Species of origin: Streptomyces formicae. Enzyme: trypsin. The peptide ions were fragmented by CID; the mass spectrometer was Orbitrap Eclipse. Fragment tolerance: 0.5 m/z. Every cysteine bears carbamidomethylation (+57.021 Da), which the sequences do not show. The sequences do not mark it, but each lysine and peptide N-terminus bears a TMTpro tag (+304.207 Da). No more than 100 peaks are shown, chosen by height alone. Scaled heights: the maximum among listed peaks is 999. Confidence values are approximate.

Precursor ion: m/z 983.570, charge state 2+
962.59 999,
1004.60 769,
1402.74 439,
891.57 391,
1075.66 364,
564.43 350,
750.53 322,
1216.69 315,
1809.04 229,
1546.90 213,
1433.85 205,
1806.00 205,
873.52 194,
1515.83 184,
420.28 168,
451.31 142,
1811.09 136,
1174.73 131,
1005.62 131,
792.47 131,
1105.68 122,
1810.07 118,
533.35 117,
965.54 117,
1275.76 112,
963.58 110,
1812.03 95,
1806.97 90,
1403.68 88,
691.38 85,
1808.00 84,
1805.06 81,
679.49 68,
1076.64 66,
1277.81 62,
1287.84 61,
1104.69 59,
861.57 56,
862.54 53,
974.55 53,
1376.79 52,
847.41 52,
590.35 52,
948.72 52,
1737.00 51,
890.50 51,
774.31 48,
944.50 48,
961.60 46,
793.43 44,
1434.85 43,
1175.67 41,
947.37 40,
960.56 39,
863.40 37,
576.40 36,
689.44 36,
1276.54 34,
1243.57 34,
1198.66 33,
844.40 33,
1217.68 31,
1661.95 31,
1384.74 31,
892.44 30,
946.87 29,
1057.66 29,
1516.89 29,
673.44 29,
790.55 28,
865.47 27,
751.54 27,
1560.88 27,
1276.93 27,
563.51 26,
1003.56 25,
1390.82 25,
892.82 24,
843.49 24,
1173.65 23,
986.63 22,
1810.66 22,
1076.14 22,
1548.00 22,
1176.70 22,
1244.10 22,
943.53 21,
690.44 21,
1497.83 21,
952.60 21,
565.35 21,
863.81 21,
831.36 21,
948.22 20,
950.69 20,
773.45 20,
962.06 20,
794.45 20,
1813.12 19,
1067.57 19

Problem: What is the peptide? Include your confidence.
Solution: DIGTTVLPDADLK (0.99)

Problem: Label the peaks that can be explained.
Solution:
| m/z | ion |
|---|---|
| 420.28 | b1 |
| 451.31 | y1 |
| 533.35 | b2 |
| 564.43 | y2 |
| 565.35 | y2+i |
| 590.35 | b3 |
| 673.44 | b4-H2O |
| 679.49 | y3 |
| 691.38 | b4 |
| 750.53 | y4 |
| 751.54 | y4+i |
| 792.47 | b5 |
| 793.43 | b5+i |
| 847.41 | y5-H2O |
| 865.47 | y5 |
| 873.52 | b6-H2O |
| 891.57 | b6 |
| 892.44 | b6+i |
| 944.50 | y6-H2O |
| 962.59 | y6 |
| 963.58 | y6+i |
| 974.55 | parent-H2O²⁺ |
| 986.63 | b7-H2O |
| 1004.60 | b7 |
| 1005.62 | b7+i |
| 1057.66 | y7-H2O |
| 1075.66 | y7 |
| 1174.73 | y8 |
| 1175.67 | y8+i |
| 1198.66 | b9-H2O |
| 1216.69 | b9 |
| 1217.68 | b9+i |
| 1275.76 | y9 |
| 1287.84 | b10 |
| 1376.79 | y10 |
| 1384.74 | b11-H2O |
| 1402.74 | b11 |
| 1403.68 | b11+i |
| 1433.85 | y11 |
| 1434.85 | y11+i |
| 1497.83 | b12-H2O |
| 1515.83 | b12 |
| 1516.89 | b12+i |
| 1546.90 | y12 |
| 1548.00 | y12+i |

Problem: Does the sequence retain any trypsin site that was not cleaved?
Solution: No, none.

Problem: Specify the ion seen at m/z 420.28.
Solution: The ion at m/z 420.28 is b1, corresponding to the first residue (D), charge 1+.